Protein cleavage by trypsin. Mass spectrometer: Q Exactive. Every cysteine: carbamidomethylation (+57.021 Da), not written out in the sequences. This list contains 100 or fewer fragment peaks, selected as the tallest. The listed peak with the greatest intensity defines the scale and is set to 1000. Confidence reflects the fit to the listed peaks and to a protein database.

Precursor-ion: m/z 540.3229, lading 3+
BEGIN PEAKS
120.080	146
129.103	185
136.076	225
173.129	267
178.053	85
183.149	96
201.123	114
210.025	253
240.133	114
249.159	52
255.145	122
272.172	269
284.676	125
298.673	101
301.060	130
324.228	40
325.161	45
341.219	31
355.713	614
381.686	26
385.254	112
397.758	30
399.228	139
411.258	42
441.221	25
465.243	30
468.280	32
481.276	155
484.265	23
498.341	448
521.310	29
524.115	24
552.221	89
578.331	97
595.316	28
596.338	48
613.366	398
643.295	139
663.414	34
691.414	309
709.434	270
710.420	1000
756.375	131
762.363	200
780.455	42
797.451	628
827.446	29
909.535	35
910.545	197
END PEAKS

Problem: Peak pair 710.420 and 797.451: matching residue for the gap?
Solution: With a residue mass of 87.032, serine (S) matches the gap of 87.031.

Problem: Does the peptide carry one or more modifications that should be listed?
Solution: Modifications to report: none.

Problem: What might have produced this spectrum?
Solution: EKAGLPLISPDLIPR
Probability: 99%
Could also be: none

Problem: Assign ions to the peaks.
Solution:
- int IS-CO, 173.13
- int IS, 201.12
- b_2-H2O, 240.13
- y_2-NH3, 255.15
- y_2, 272.17
- b_6^2+, 298.67
- int LPL, 324.23
- y_6^2+, 355.71
- y_3, 385.25
- y_7^2+, 399.23
- int PLIS, 411.26
- b_5-H2O, 481.28
- y_4, 498.34
- b_6-H2O, 578.33
- b_6, 596.34
- y_5, 613.37
- b_7-H2O, 691.41
- b_7, 709.43
- y_6, 710.42
- y_7, 797.45
- b_9, 909.54
- y_8, 910.55